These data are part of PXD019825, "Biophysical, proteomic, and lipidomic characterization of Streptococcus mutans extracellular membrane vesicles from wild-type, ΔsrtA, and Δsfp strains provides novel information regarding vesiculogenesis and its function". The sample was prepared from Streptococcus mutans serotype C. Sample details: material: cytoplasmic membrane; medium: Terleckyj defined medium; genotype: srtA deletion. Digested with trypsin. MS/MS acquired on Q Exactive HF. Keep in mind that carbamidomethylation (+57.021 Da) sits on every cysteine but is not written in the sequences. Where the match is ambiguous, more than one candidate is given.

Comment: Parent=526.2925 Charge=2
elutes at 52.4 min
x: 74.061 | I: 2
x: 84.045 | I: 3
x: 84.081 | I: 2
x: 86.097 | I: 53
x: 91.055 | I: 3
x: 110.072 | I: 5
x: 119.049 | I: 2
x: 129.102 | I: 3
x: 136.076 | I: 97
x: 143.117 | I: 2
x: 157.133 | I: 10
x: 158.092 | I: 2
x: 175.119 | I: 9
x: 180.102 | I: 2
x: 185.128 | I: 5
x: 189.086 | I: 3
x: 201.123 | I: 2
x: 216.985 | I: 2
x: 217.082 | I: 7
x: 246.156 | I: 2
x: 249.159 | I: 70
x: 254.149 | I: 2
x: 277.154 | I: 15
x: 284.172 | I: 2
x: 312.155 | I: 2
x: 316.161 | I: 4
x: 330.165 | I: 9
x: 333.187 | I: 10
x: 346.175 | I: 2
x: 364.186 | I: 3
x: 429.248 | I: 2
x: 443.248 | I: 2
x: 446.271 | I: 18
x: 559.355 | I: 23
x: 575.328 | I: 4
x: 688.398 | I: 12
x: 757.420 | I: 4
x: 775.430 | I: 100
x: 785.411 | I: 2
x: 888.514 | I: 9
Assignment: YLSEIISAR
How sure: 99%
PTMs: none
Intensity explained: 90%
Cleavages seen: 8 of 8
Peak assignments: 175.119 y1+ +R, 246.156 y2+ +A, 333.187 y3+ +S, 446.271 y4+ +I, 559.355 y5+ +I, 688.398 y6+ +E, 775.430 y7+ +S, 888.514 y8+ +L, 277.154 b2+ +YL, 364.186 b3+ +S, 158.092 y1-NH3+, 316.161 y3-NH3+, 429.248 y4-NH3+, 757.420 y7-H2O+, 346.175 b3-H2O+, 249.159 a2+, 189.086 SE-CO internal, 201.123 LS internal, 217.082 SE internal, 312.155 LSE-H2O internal, 330.165 LSE internal, 443.248 LSEI internal, 84.045 immonium E-H2O, 86.097 immonium L/I, 136.076 immonium Y